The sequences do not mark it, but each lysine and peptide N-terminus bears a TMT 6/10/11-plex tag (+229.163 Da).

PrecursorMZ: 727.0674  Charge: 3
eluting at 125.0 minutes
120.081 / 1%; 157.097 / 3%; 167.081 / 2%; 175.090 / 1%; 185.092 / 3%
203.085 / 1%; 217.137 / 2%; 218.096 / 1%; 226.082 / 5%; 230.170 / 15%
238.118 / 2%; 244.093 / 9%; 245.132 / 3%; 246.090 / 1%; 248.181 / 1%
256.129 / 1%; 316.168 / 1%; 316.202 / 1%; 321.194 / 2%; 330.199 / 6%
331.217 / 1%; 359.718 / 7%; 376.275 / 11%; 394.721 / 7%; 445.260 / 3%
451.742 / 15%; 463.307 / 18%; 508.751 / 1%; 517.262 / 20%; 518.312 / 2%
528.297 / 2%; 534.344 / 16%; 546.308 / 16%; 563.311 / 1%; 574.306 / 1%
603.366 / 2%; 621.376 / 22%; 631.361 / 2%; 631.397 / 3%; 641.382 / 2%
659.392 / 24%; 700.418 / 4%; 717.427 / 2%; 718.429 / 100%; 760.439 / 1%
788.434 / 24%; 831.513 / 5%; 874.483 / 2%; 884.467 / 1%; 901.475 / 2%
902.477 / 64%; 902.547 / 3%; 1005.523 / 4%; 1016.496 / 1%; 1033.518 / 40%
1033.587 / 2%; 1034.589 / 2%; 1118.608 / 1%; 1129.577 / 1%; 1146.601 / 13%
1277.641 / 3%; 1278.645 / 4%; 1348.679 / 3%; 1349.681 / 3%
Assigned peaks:
157.097: int(PS-CO)
167.081: int(PS-H2O)
175.090: int(MA-CO)
185.092: int(PS)
203.085: int(MA)
217.137: int(ML-CO)
218.096: int(NM-CO)
226.082: int(EN-H2O)
230.170: cleaved tag
238.118: int(PSA-H2O)
244.093: int(EN)
245.132: int(ML)
246.090: int(NM)
256.129: int(PSA)
316.168: int(LMA)
331.217: b1
359.718: y5 2+
376.275: y1
445.260: b2
463.307: y2
518.312: a3
528.297: b3-H2O
534.344: y3
546.308: b3
603.366: y4-H2O
621.376: y4
631.397: a4
641.382: b4-H2O
659.392: b4
700.418: y5-H2O
718.429: y5
760.439: a5
788.434: b5
831.513: y6
874.483: a6
884.467: b6-H2O
902.477: b6
902.547: y7
1005.523: a7
1016.496: b7-NH3
1033.518: b7
1033.587: y8
1034.589: y8 13C
1118.608: a8
1129.577: b8-NH3
1146.601: b8
1277.641: b9
1278.645: b9 13C
1348.679: b10
1349.681: b10 13C
First choice: TNTIENMLMALPSASK (prob. 99%)
Modified residues: only the fixed ones | Molecular formula: C88[13C]8H165N21[15N]2O29S2 | Precursor error: +0.4 ppm | Share of listed intensity explained: 88% | Bond coverage: 15 of 15 | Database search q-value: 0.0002

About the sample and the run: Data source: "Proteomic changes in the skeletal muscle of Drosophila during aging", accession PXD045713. The material is from Drosophila melanogaster. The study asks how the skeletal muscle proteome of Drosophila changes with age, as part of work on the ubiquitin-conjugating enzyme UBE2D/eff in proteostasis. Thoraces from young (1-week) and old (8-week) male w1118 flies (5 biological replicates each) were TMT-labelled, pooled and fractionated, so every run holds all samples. Sample details: run type: fraction series; strain: w1118; material: thorax (skeletal muscle), male; mixed conditions: age 1 week and 8 weeks; fraction: 9. The peptides result from digestion with trypsin. Instrument: Orbitrap Fusion, HCD.